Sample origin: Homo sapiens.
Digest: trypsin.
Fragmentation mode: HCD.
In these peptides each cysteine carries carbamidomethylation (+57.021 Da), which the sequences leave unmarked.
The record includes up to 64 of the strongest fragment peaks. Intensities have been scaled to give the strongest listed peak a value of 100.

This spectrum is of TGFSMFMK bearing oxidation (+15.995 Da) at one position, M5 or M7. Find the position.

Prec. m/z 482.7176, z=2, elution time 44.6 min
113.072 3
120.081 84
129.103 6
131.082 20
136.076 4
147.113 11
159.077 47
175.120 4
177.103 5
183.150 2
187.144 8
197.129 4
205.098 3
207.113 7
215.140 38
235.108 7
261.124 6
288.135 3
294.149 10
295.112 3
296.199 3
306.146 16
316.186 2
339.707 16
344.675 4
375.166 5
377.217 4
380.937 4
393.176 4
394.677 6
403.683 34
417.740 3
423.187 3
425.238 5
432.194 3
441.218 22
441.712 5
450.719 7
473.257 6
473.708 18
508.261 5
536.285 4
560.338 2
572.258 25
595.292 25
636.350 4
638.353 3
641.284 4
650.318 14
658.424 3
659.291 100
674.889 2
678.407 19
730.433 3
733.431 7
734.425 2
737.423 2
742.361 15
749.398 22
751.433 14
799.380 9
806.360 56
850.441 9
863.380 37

Localization to M7 is in line with y2 at 294.149 and y3 at 441.218; localization to M5 is not. The position is M7, as in TGFSMFM[+15.9949]K.

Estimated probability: 99%
Interpreted peaks:
147.113,y1
294.149,y2
441.218,y3
572.258,y4
659.291,y5
806.360,y6
403.683,y6++
863.380,y7
432.194,y7++
159.077,b2
306.146,b3
393.176,b4
129.103,y1-H2O
377.217,y3-CH4SO
508.261,y4-CH4SO
595.292,y5-CH4SO
641.284,y5-H2O
742.361,y6-CH4SO
394.677,y6-H2O++
799.380,y7-CH4SO
423.187,y7-H2O++
288.135,b3-H2O
375.166,b4-H2O
131.082,a2
450.719,p-CH4SO++
473.708,p-H2O++
177.103,GF-CO internal
205.098,GF internal
207.113,FS-CO internal
235.108,FS internal
295.112,FM[+15.9949] internal
120.081,immonium F